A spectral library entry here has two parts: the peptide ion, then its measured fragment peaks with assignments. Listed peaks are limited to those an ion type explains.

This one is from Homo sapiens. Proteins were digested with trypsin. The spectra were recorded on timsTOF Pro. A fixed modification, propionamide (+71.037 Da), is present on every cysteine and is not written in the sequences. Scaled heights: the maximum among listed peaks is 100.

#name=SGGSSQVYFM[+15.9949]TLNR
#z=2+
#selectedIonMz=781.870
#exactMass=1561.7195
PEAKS
289.162, 5.5% y2;
358.135, 5.1% b5-H2O;
376.147, 10.2% b5;
402.247, 5.3% y3;
486.194, 16.5% b6-H2O;
487.177, 5.4% b6-NH3;
503.293, 8.6% y4;
504.202, 21.1% b6;
585.261, 11.0% b7-H2O;
586.331, 6.2% y5-CH4SO;
603.277, 38.0% b7;
650.333, 32.7% y5;
672.817, 6.4% y11-NH3(2+);
733.399, 5.4% y6-CH4SO;
738.351, 8.8% y13(2+);
766.334, 15.2% b8;
772.866, 7.1% parent-H2O(2+);
773.356, 14.1% parent-NH3(2+);
797.398, 22.4% y6;
896.457, 31.5% y7-CH4SO;
960.461, 100.0% y7;
1059.524, 62.4% y8;
1187.580, 14.4% y9;
1274.614, 11.2% y10
Reliability: very high